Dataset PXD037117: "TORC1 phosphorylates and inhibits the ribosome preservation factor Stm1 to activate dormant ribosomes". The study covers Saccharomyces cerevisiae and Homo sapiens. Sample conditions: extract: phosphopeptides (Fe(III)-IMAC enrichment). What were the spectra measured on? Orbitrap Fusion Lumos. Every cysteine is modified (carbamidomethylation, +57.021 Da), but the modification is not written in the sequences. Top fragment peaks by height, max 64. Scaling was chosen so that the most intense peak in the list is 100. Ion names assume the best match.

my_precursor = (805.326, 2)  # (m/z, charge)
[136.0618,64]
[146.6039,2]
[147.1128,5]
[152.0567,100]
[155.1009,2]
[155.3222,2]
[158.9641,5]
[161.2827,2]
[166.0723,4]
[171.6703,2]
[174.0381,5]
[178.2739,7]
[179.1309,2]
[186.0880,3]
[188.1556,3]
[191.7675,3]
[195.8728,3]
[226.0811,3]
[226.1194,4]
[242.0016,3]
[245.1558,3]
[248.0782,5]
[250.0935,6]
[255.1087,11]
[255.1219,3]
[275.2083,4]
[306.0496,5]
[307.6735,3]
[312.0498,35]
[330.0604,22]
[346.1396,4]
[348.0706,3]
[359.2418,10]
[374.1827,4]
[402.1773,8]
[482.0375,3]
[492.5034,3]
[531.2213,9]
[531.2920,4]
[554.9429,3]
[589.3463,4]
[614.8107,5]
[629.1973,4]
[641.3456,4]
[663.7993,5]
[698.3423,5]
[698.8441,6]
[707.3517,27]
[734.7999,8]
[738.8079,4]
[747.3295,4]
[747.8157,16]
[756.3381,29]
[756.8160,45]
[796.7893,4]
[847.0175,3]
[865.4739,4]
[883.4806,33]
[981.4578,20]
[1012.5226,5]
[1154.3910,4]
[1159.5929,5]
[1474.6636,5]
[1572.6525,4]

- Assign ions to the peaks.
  {"147.11": "y_1+ +K", "275.21": "y_2+ +K", "589.35": "y_4+ +WQ", "756.34": "y_5+ +S(ph)", "981.46": "y_7+ +PQ", "186.09": "b_2+ +AN", "629.20": "b_5+ +S(ph)FE", "883.48": "y_7-H3PO4+", "1012.52": "y_8-H3PO4+", "1159.59": "y_9-H3PO4+", "663.80": "y_10-H3PO4++", "255.11": "b_3-H3PO4+", "402.18": "b_4-H3PO4+", "531.22": "b_5-H3PO4+"}

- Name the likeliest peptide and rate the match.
  #1 ANS(ph)FEPQS(ph)WQKK [0.99]

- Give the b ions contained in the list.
  b2 and b5.

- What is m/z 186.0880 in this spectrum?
  m/z 186.0880 is identified as b_2+, representing the first 2 residues (AN), charge 1+.